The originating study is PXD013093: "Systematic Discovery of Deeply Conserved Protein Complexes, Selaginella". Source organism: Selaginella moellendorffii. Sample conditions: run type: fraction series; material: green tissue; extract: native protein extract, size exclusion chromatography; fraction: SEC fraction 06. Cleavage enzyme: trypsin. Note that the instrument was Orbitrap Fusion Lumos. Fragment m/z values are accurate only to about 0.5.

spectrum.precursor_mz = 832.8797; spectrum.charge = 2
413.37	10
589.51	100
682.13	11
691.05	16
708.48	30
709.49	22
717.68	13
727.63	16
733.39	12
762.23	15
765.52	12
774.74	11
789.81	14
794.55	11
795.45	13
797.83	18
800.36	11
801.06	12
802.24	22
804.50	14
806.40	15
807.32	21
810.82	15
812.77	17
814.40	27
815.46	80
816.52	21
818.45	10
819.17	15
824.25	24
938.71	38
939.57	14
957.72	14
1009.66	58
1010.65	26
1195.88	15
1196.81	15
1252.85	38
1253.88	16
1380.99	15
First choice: AAAAQGWATESSEETR
ID confidence: very high, 99%
Modifications: none
Chemical formula: C68H105N21O28
Precursor mass error: +0.6 ppm
Matched intensity: 56%
Bond coverage: 8 of 15
Peak annotations:
413.37	10 "b5"
589.51	100 "y10-H2O++"
682.13	11 "?"
691.05	16 "y12++"
708.48	30 "y6"
709.49	22 "?"
717.68	13 "y13-H2O++"
727.63	16 "b8"
733.39	12 "?"
762.23	15 "y14++"
765.52	12 "?"
774.74	11 "?"
789.81	14 "?"
794.55	11 "?"
795.45	13 "?"
797.83	18 "y15++"
800.36	11 "?"
801.06	12 "?"
802.24	22 "?"
804.50	14 "?"
806.40	15 "?"
807.32	21 "?"
810.82	15 "?"
812.77	17 "?"
814.40	27 "?"
815.46	80 "?"
816.52	21 "?"
818.45	10 "?"
819.17	15 "?"
824.25	24 "parent-H2O++"
938.71	38 "y8"
939.57	14 "y8 isotope"
957.72	14 "b10"
1009.66	58 "y9"
1010.65	26 "y9 isotope"
1195.88	15 "y10"
1196.81	15 "y10 isotope"
1252.85	38 "y11"
1253.88	16 "y11 isotope"
1380.99	15 "y12"